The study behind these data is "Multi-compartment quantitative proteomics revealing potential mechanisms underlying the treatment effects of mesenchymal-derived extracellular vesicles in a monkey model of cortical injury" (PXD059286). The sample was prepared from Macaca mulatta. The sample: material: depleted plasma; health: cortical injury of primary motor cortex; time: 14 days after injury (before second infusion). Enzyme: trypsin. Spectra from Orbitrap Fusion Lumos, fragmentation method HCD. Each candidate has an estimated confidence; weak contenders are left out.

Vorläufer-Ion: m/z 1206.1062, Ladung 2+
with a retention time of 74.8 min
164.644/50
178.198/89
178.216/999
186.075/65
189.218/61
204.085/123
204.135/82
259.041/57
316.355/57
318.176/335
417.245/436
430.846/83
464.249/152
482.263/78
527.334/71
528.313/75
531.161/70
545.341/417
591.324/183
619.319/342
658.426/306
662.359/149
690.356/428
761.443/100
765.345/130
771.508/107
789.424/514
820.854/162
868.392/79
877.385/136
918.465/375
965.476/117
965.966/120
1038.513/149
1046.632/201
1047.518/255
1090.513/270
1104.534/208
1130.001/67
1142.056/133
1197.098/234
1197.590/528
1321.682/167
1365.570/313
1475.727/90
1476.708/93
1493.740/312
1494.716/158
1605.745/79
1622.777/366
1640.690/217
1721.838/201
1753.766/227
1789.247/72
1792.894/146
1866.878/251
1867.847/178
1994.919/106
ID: (pyro)-QLKEHAVEGDC(cam)DFQLLKVNGK
Confidence: secure
PTMs: cyclisation to pyroglutamate on the N-terminus and carbamidomethylation on C11; Formula: C105H167N29O34S; Intensity explained: 76%; Bond coverage: 13 of 20; Order not fixed by the main ion series: Q1-E4, G9-D10, C11-D12, F13-Q14, G20-K21
Identified fragments: 204.135 -> y2; 318.176 -> y3; 417.245 -> y4; 464.249 -> b4-H2O; 482.263 -> b4; 528.313 -> y5-NH3; 545.341 -> y5; 591.324 -> a5; 619.319 -> b5; 658.426 -> y6; 662.359 -> a6; 690.356 -> b6; 771.508 -> y7; 789.424 -> b7; 820.854 -> b14++; 868.392 -> b15-H2O++; 877.385 -> b15++; 918.465 -> b8; 965.476 -> y17++; 1038.513 -> b18-H2O++; 1046.632 -> y9; 1047.518 -> b18++; 1090.513 -> b10; 1104.534 -> b19++; 1197.098 -> precursor-H2O++; 1197.590 -> precursor-NH3++; 1321.682 -> y11; 1365.570 -> b12; 1475.727 -> y13-H2O; 1476.708 -> y13-NH3; 1493.740 -> y13; 1605.745 -> y14-NH3; 1622.777 -> y14; 1640.690 -> b14; 1721.838 -> y15; 1753.766 -> b15; 1792.894 -> y16; 1866.878 -> b16